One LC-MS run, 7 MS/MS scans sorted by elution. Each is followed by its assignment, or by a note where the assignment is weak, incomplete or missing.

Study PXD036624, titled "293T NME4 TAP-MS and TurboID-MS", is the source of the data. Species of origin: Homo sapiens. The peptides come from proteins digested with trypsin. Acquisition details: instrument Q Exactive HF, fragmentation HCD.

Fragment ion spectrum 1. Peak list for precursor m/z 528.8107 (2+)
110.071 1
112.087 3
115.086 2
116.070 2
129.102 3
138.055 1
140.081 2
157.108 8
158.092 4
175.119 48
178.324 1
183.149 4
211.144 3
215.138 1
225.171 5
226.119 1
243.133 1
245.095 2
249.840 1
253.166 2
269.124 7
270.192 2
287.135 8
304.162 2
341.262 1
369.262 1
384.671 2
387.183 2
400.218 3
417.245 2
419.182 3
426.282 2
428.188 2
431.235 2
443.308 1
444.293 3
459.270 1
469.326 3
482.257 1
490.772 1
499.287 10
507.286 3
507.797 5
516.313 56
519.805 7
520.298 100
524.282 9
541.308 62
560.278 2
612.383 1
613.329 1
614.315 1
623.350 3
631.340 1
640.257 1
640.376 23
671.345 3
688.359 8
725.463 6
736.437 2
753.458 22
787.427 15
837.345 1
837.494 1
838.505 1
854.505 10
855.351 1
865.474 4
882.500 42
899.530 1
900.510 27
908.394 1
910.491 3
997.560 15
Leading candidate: RLVGDVIQ[+0.9840]R - near certain
Molecular formula: C45H81N15O14 | Source protein: Nucleoside diphosphate kinase, mitochondrial (NME4, O00746) | Residues: 52-60 | Stretches of unproven order: none
Assigned peaks: 112.087 [imm(R-NH3)]; 157.108 [y1-H2O+]; 158.092 [y1-NH3+]; 175.119 [y1+]; 215.138 [int(IQ[+0.9840]-CO)]; 243.133 [int(IQ[+0.9840])]; 253.166 [b2-NH3+]; 270.192 [b2+]; 287.135 [y2-NH3+]; 304.162 [y2+]; 341.262 [a3+]; 369.262 [b3+]; 400.218 [y3-NH3+]; 417.245 [y3+]; 426.282 [b4+]; 499.287 [y4-NH3+]; 516.313 [y4+]; 519.805 [prec-H2O++]; 520.298 [prec-NH3++]; 524.282 [b5-NH3+]; 541.308 [b5+]; 612.383 [a6+]; 613.329 [y5-H2O+]; 614.315 [y5-NH3+]; 623.350 [b6-NH3+]; 631.340 [y5+]; 640.376 [b6+]; 688.359 [y6+]; 725.463 [a7+]; 736.437 [b7-NH3+]; 753.458 [b7+]; 787.427 [y7+]; 854.505 [a8+]; 865.474 [b8-NH3+]; 882.500 [b8+]; 900.510 [y8+]

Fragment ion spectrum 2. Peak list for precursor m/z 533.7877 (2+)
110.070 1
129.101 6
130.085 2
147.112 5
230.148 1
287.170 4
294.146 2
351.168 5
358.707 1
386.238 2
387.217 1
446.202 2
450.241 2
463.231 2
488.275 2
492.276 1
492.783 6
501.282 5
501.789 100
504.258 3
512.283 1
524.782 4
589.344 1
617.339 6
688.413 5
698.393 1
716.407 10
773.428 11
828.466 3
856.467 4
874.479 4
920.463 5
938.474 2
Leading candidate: [+42.0106]-RGFTLVGM[+15.9949]K - toss-up
Assigned peaks: 129.101 [y1-H2O+]; 130.085 [y1-NH3+]; 147.112 [y1+]; 230.148 [y2-CH4SO+]; 287.170 [y3-CH4SO+]; 294.146 [y2+]; 351.168 [y3+]; 358.707 [b6++]; 386.238 [y4-CH4SO+]; 387.217 [b7++]; 450.241 [y4+]; 501.789 [prec-CH4SO++]; 504.258 [b4+]; 524.782 [prec-H2O++]; 589.344 [a5+]; 617.339 [b5+]; 688.413 [a6+]; 698.393 [b6-H2O+]; 716.407 [b6+]; 773.428 [b7+]; 856.467 [b8-CH4SO+]; 920.463 [b8+]

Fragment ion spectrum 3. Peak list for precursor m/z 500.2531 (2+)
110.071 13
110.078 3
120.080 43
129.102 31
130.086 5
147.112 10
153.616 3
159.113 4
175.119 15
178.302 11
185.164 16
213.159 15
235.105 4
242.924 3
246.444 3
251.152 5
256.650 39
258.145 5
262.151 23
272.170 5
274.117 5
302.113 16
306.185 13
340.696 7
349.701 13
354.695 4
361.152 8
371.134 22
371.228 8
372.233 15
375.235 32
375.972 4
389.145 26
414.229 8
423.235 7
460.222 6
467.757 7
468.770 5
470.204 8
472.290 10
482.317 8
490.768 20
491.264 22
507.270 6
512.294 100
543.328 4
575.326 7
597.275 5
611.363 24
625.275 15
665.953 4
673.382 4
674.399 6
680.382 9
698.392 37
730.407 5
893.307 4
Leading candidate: GD[-18.0106]FSVHISR - very likely
Molecular formula: C44H66N14O13 | Source protein: Nucleoside diphosphate kinase, mitochondrial (NME4, O00746) | Residues: 139-147 | Stretches of unproven order: G1-D2
Assigned peaks: 110.071 [imm(H)]; 120.080 [imm(F)]; 175.119 [y1+]; 235.105 [int(FS)]; 251.152 [int(HI)]; 256.650 [y4++]; 262.151 [y2+]; 274.117 [a3+]; 302.113 [b3+]; 306.185 [y5++]; 340.696 [y6-H2O++]; 349.701 [y6++]; 361.152 [a4+]; 371.134 [b4-H2O+]; 375.235 [y3+]; 389.145 [b4+]; 414.229 [y7-H2O++]; 423.235 [y7++]; 470.204 [b5-H2O+]; 512.294 [y4+]; 597.275 [a6+]; 611.363 [y5+]; 625.275 [b6+]; 680.382 [y6-H2O+]; 698.392 [y6+]

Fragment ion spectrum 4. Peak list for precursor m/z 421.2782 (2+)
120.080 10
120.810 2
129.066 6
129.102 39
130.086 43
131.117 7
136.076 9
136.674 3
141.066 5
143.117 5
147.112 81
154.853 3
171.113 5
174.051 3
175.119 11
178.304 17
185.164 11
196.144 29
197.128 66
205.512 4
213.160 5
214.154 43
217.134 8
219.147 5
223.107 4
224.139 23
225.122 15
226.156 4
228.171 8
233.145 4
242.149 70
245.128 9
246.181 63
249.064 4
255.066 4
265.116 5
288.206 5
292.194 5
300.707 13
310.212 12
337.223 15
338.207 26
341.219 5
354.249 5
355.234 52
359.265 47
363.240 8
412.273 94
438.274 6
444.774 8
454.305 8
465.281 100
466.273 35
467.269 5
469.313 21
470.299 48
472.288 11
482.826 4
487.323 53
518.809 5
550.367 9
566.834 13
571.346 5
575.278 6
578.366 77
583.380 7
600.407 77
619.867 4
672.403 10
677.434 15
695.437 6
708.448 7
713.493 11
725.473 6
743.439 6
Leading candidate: QLLQIVK - near certain
Molecular formula: C39H72N10O10 | Source protein: Protein zyg-11 homolog B (ZYG11B, Q9C0D3) | Residues: 496-502 | Stretches of unproven order: none
Assigned peaks: 129.102 [y1-H2O+]; 130.086 [y1-NH3+]; 147.112 [y1+]; 185.164 [int(IV-CO)]; 213.160 [int(IV)]; 214.154 [a2+]; 224.139 [b2-H2O+]; 225.122 [b2-NH3+]; 228.171 [y2-H2O+]; 242.149 [b2+]; 246.181 [y2+]; 292.194 [y5-NH3++]; 300.707 [y5++]; 337.223 [b3-H2O+]; 338.207 [b3-NH3+]; 341.219 [int(QIV)]; 355.234 [b3+]; 359.265 [y3+]; 412.273 [prec-H2O++]; 454.305 [int(LQIV)]; 465.281 [b4-H2O+]; 469.313 [y4-H2O+]; 470.299 [y4-NH3+]; 487.323 [y4+]; 578.366 [b5-H2O+]; 583.380 [y5-NH3+]; 600.407 [y5+]; 677.434 [b6-H2O+]; 713.493 [y6+]

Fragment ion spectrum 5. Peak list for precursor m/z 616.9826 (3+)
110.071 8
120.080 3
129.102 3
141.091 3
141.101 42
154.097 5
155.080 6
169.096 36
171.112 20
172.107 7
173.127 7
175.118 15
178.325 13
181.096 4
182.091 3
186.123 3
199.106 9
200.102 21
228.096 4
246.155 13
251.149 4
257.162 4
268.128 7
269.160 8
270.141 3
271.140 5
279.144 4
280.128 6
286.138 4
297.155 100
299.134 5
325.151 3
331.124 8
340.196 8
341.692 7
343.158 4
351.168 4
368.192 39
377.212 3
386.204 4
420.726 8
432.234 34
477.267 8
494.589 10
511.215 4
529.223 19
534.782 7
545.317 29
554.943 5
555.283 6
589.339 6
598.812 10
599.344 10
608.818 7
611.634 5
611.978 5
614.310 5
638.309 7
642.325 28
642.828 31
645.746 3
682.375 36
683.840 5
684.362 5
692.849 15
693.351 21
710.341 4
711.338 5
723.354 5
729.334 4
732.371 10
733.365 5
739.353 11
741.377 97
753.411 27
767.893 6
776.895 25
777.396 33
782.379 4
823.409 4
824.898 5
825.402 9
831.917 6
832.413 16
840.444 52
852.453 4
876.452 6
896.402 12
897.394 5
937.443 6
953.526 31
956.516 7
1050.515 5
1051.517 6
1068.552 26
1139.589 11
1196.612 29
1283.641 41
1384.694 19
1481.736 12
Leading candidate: PAQAPTSGADLSAHLWAR - near certain
Molecular formula: C81H125N25O25 | Source protein: Isoform 2 of 5'-nucleotidase domain-containing protein 2 (NT5DC2, Q9H857-2) | Residues: 51-68 | Cleavage: one end was not made by the enzyme | Stretches of unproven order: P1-A2
Assigned peaks: 110.071 [imm(H)]; 141.101 [a2+]; 169.096 [b2+]; 171.112 [int(PT-CO)]; 172.107 [int(AQ-CO)]; 175.118 [y1+]; 181.096 [int(PT-H2O)]; 199.106 [int(PT)]; 200.102 [int(AQ)]; 246.155 [y2+]; 251.149 [int(HL)]; 268.128 [int(PTS-H2O)]; 269.160 [a3+]; 270.141 [int(APT)]; 271.140 [int(AQA)]; 279.144 [b3-H2O+]; 280.128 [b3-NH3+]; 286.138 [int(PTS)]; 297.155 [b3+]; 331.124 [int(SGAD)]; 340.196 [a4+]; 341.692 [y5++]; 343.158 [int(PTSG)]; 351.168 [b4-NH3+]; 368.192 [b4+]; 377.212 [y6++]; 420.726 [y7++]; 432.234 [y3+]; 477.267 [y8++]; 529.223 [int(PTSGAD)]; 534.782 [y9++]; 545.317 [y4+]; 598.812 [y11++]; 642.325 [y12++]; 642.828 [y12++ isotope]; 682.375 [y5+]; 683.840 [y13-H2O++]; 692.849 [y13++]; 693.351 [y13++ isotope]; 710.341 [b8+]; 732.371 [y14-H2O++]; 741.377 [y14++]; 753.411 [y6+]; 767.893 [y15-H2O++]; 776.895 [y15++]; 777.396 [y15++ isotope]; 823.409 [y7-NH3+]; 831.917 [y16-H2O++]; 832.413 [y16-NH3++]; 840.444 [y7+]; 896.402 [b10+]; 953.526 [y8+]; 1051.517 [y9-NH3+]; 1068.552 [y9+]; 1139.589 [y10+]; 1196.612 [y11+]; 1283.641 [y12+]; 1384.694 [y13+]; 1481.736 [y14+]

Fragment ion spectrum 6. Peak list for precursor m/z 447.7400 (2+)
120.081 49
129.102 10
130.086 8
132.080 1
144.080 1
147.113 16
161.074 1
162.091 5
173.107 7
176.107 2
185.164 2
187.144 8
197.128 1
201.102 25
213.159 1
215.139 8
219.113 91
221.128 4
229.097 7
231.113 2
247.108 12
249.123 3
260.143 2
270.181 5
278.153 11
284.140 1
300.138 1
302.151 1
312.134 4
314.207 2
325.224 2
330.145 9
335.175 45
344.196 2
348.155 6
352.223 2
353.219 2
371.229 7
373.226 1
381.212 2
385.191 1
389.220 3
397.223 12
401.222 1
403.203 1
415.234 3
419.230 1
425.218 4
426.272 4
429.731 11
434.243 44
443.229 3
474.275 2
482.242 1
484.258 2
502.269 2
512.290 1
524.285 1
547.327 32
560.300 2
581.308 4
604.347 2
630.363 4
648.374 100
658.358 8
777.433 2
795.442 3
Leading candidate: [+42.0106]-GFTLVGMK - very likely
Molecular formula: C41H67N9O11S | Source protein: Nucleoside diphosphate kinase, mitochondrial (NME4, O00746) | Residues: 65-72 | Stretches of unproven order: none
Assigned peaks: 120.081 [imm(F)]; 129.102 [y1-H2O+]; 130.086 [y1-NH3+]; 147.113 [y1+]; 185.164 [int(LV-CO)]; 187.144 [int(TL-CO)]; 197.128 [int(TL-H2O)]; 213.159 [int(LV)]; 215.139 [int(TL)]; 219.113 [a2+]; 221.128 [int(FT-CO)]; 229.097 [b2-H2O+]; 231.113 [int(FT-H2O)]; 247.108 [b2+]; 249.123 [int(FT)]; 260.143 [y2-H2O+]; 270.181 [int(LVG)]; 278.153 [y2+]; 314.207 [int(TLV)]; 330.145 [b3-H2O+]; 335.175 [y3+]; 348.155 [b3+]; 371.229 [int(TLVG)]; 389.220 [y7-H2O++]; 401.222 [int(LVGM)]; 434.243 [y4+]; 443.229 [b4-H2O+]; 547.327 [y5+]; 630.363 [y6-H2O+]; 648.374 [y6+]; 777.433 [y7-H2O+]; 795.442 [y7+]

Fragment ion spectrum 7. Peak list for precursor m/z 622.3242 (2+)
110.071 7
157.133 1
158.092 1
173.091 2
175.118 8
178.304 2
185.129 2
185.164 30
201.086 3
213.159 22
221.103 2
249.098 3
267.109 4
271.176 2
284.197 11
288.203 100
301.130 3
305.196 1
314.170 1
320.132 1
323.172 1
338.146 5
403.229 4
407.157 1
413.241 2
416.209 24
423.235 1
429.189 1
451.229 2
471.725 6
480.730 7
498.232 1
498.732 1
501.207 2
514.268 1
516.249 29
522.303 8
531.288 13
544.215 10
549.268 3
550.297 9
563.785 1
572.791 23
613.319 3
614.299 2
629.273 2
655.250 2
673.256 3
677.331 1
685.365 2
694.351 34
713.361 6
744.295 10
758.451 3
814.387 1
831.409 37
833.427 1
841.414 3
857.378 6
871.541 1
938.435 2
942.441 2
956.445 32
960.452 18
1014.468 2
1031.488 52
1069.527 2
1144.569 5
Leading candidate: VLAEHYQDLR - near certain
Molecular formula: C55H86N16O17 | Source protein: Nucleoside diphosphate kinase, mitochondrial (NME4, O00746) | Residues: 80-89 | Cleavage: one end was not made by the enzyme | Stretches of unproven order: none
Assigned peaks: 110.071 [imm(H)]; 157.133 [int(LA-CO)]; 158.092 [y1-NH3+]; 173.091 [int(AE-CO)]; 175.118 [y1+]; 185.129 [int(LA)]; 185.164 [a2+]; 201.086 [int(AE)]; 213.159 [b2+]; 249.098 [int(EH-H2O)]; 267.109 [int(EH)]; 271.176 [y2-NH3+]; 284.197 [b3+]; 288.203 [y2+]; 301.130 [int(HY)]; 314.170 [int(LAE)]; 320.132 [int(AEH-H2O)]; 338.146 [int(AEH)]; 403.229 [y3+]; 407.157 [int(YQD)]; 413.241 [b4+]; 416.209 [y6++]; 429.189 [int(HYQ)]; 451.229 [int(LAEH)]; 471.725 [y7-H2O++]; 480.730 [y7++]; 501.207 [int(AEHY)]; 516.249 [y8++]; 522.303 [a5+]; 531.288 [y4+]; 544.215 [int(HYQD)]; 550.297 [b5+]; 563.785 [y9-H2O++]; 572.791 [y9++]; 613.319 [prec-H2O++]; 677.331 [y5-NH3+]; 685.365 [a6+]; 694.351 [y5+]; 713.361 [b6+]; 814.387 [y6-NH3+]; 831.409 [y6+]; 841.414 [b7+]; 938.435 [b8-H2O+]; 942.441 [y7-H2O+]; 956.445 [b8+]; 960.452 [y7+]; 1014.468 [y8-NH3+]; 1031.488 [y8+]; 1069.527 [b9+]; 1144.569 [y9+]